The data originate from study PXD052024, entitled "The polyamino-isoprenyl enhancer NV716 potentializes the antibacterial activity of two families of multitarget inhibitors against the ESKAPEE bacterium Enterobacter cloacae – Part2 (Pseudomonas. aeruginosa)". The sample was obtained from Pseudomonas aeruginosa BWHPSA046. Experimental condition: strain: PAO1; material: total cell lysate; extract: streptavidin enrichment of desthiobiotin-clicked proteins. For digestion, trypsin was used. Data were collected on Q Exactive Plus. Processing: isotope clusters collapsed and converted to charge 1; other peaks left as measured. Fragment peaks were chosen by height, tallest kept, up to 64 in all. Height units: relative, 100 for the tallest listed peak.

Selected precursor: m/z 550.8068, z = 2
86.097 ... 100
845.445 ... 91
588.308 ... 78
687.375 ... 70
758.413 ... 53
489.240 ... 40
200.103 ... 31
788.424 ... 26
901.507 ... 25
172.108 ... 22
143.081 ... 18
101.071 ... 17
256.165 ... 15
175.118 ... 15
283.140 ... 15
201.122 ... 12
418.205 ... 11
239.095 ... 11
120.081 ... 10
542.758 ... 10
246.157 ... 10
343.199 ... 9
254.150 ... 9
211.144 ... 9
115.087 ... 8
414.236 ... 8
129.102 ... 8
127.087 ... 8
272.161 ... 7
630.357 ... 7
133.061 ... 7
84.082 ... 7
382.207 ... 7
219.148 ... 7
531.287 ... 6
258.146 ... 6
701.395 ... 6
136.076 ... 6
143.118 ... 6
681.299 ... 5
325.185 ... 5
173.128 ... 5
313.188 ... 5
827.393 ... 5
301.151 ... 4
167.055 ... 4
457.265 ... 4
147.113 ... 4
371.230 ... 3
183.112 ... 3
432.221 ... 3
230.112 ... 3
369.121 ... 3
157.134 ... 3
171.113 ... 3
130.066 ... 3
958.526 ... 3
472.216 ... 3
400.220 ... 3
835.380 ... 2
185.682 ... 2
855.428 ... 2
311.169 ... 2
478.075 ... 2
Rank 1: AALSAVVAD[Carbamidomethyl]AR
Certainty: 0.90
Next best: none close
PTMs: carbamidomethylation on D9
Chemical formula: C46H81N15O16
Mass error: +0.4 ppm
Matched intensity: 66%
Neutral mass: 1099.599 Da
Peak annotations:
* 86.097 = imm(L/I)
* 115.087 = a2
* 143.081 = b2
* 143.118 = AV-CO internal
* 171.113 = AV internal
* 173.128 = LS-CO internal
* 175.118 = y1
* 183.112 = LS-H2O internal
* 201.122 = LS internal
* 246.157 = y2
* 254.150 = ALS-H2O internal
* 256.165 = b3
* 258.146 = SAV internal
* 272.161 = ALS internal
* 325.185 = b4-H2O
* 343.199 = b4
* 371.230 = LSAV internal
* 414.236 = b5
* 418.205 = y3
* 472.216 = y4-NH3
* 489.240 = y4
* 588.308 = y5
* 687.375 = y6
* 758.413 = y7
* 845.445 = y8
* 958.526 = y9